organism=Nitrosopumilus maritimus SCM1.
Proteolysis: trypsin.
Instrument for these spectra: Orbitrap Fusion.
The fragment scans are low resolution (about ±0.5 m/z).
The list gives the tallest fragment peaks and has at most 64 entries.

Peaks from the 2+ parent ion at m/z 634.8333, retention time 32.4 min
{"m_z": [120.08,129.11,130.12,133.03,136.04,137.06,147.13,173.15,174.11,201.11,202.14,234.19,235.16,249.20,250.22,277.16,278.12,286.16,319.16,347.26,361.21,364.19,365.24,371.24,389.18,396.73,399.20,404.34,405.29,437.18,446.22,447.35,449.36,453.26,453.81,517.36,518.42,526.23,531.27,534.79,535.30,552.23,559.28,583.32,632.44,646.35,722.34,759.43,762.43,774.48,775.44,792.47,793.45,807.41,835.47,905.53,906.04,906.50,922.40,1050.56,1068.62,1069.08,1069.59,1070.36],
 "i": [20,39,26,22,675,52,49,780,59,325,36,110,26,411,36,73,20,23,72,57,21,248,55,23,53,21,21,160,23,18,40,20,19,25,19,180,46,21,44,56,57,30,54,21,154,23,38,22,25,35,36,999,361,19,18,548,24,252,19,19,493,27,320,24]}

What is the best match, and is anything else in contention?
SLYIC(+57.02)DLGLSK - 99%

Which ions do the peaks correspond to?
129.11 is y1-H2O+, 136.04 is imm Y, 147.13 is y1+, 173.15 is a2+, 201.11 is b2+, 234.19 is y2+, 347.26 is y3+, 364.19 is b3+, 365.24 is b3+ M+1, 396.73 is y7++, 404.34 is y4+, 405.29 is y4+ M+1, 449.36 is a4+, 453.26 is y8++, 517.36 is y5+, 518.42 is y5+ M+1, 534.79 is y9++, 632.44 is y6+, 774.48 is y7-H2O+, 775.44 is y7-NH3+, 792.47 is y7+, 793.45 is y7+ M+1, 905.53 is y8+, 922.40 is b8+, 1050.56 is y9-H2O+, 1068.62 is y9+

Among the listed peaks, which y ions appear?
y1, y2, y3, y4, y5, y6, y7, y8 and y9.